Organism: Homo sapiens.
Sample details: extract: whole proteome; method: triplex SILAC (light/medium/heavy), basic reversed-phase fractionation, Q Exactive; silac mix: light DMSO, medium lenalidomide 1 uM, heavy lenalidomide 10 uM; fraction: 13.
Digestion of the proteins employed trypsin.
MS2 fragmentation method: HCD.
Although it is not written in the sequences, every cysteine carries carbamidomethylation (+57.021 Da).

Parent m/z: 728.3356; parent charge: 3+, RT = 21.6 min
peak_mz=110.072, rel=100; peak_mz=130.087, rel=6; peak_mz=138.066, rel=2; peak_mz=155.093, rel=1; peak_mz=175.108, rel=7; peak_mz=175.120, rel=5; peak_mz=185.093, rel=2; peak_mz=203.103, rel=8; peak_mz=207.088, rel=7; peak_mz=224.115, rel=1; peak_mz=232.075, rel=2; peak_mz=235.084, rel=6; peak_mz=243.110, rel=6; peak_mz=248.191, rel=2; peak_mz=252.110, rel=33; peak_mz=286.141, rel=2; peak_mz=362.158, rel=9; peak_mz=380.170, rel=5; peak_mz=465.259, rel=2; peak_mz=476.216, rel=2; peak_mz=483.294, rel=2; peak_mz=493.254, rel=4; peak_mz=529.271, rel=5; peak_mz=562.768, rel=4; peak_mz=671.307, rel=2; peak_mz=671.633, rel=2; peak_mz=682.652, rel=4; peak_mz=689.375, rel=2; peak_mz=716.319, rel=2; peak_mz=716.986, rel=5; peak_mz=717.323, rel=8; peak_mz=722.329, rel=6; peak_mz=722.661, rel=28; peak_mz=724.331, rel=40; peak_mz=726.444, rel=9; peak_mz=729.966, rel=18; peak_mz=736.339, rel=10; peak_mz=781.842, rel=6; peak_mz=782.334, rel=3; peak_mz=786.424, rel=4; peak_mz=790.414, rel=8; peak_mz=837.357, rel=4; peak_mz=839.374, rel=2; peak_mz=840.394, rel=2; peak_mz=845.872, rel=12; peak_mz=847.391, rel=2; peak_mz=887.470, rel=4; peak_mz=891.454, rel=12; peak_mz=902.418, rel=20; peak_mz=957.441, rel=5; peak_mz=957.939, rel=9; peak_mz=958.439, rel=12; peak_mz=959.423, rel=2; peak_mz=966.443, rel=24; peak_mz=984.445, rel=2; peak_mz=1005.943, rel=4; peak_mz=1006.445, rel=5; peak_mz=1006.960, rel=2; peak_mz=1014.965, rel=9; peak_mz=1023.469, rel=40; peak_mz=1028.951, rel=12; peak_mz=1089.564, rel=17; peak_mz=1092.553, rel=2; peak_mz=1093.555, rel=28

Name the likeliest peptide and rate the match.
HNQLQDGHEREYINCNR
ID confidence: firm, 99%
Lower-ranked matches: -

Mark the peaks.
110.072 (H immonium), 175.120 (y1), 224.115 (a2), 235.084 (b2-NH3), 243.110 (internal-NQ), 252.110 (b2), 362.158 (b3-H2O), 380.170 (b3), 465.259 (a4), 493.254 (b4), 562.768 (y8 2+), 682.652 (y16 3+), 722.329 (prec-H2O 3+), 722.661 (prec-NH3 3+), 724.331 (y11 2+), 736.339 (b6), 781.842 (y12 2+), 837.357 (y13-NH3 2+), 839.374 (y6), 845.872 (y13 2+), 902.418 (y14 2+), 957.441 (y15-H2O 2+), 957.939 (y15-NH3 2+), 958.439 (y15-NH3 2+ M+1), 966.443 (y15 2+), 1014.965 (y16-NH3 2+), 1023.469 (y16 2+)